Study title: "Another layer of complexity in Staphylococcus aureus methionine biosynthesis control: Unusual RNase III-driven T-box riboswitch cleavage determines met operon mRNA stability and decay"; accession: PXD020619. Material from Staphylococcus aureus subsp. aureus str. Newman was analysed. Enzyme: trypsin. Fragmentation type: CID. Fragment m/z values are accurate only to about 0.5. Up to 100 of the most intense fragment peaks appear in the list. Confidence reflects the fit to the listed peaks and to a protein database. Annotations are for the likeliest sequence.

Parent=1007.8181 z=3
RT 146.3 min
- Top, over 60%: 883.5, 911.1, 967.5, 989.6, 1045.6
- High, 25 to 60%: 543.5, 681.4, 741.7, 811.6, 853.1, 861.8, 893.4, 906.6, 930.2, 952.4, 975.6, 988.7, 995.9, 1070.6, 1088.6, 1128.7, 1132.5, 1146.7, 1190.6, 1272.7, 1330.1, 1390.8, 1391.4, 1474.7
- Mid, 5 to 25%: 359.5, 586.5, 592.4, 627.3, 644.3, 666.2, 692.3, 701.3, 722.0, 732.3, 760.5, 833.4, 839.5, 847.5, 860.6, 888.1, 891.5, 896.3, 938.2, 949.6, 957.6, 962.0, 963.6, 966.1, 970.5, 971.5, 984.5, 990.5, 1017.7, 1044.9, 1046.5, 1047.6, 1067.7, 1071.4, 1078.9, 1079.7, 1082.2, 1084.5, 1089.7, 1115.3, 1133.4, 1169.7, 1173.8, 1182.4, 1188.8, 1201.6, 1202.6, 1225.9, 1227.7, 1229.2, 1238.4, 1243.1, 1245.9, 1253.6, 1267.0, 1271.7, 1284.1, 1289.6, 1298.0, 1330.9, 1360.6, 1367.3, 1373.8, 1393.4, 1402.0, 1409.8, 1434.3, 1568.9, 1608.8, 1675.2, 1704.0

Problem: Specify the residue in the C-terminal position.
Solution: Lysine (K)

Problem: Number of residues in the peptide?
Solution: 28 residues long.

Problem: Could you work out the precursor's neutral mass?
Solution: 3020.432 Da, obtained as 3 × (m/z − 1.00728).

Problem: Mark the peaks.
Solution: 543.5 y4, 644.3 y5, 860.6 y7, 988.7 y8, 1045.6 y9, 1146.7 y10, 1245.9 y11, 1360.6 y12, 1474.7 y13, 811.6 y14++, 911.1 y16++, 967.5 y17++, 975.6 b10, 1201.6 b12, 701.3 b14++, 1017.7 b20++, 1298.0 b25++, 1390.8 b26++, 1434.3 b27++, 1128.7 y10-H2O, 1227.7 y11-H2O, 957.6 b10-H2O, 1070.6 b11-H2O, 1046.5 y9 iso1, 1202.6 b12 iso1

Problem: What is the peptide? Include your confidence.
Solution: {"SVMGSGSLQQIIQAFNDVTGQDTTDWSK[Label:13C(6)15N(2)]": 0.99}

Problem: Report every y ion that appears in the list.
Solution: y4, y5, y7, y8, y9, y10, y11, y12, y13, y14, y16 and y17.